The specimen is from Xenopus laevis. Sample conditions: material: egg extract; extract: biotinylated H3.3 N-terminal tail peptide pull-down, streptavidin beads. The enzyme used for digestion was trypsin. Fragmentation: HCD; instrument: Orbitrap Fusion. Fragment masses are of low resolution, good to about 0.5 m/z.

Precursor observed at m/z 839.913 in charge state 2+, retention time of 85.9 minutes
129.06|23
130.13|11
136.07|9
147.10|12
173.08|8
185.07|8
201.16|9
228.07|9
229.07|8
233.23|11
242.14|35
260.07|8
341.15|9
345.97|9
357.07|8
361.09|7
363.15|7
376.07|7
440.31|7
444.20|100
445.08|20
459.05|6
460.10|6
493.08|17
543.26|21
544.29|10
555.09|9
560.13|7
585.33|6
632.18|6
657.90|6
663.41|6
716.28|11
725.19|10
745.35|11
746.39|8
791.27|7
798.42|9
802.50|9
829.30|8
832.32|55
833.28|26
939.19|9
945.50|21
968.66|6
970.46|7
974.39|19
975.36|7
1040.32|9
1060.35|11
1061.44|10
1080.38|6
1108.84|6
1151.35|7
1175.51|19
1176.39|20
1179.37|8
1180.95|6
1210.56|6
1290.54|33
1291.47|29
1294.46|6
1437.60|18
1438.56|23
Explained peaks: y1 (147.10) | y2 (260.07) | y4 (444.20) | y5 (543.26) | y7 (745.35) | y8 (832.32) | y9 (945.50) | y10 (1060.35) | y11 (1175.51) | y12 (1290.54) | y13 (1437.60) | y15-H2O 2+ (802.50) | b7-H2O (716.28) | b8-H2O (829.30) | a4 (361.09) | b2 or y1-H2O (129.06) | b3 or y2-H2O (242.14) | y4 isotope (445.08) | y5 isotope (544.29) | y8 isotope (833.28) | y10 isotope (1061.44) | y12 isotope (1291.47)
Matches:
#1 GAIFDDDISSDVPSLK, probability 0.99
Mods: none
Monoisotopic mass: 1677.8097 Da
Bond coverage: 11 of 15
Precursor neutral mass: 1677.811 Da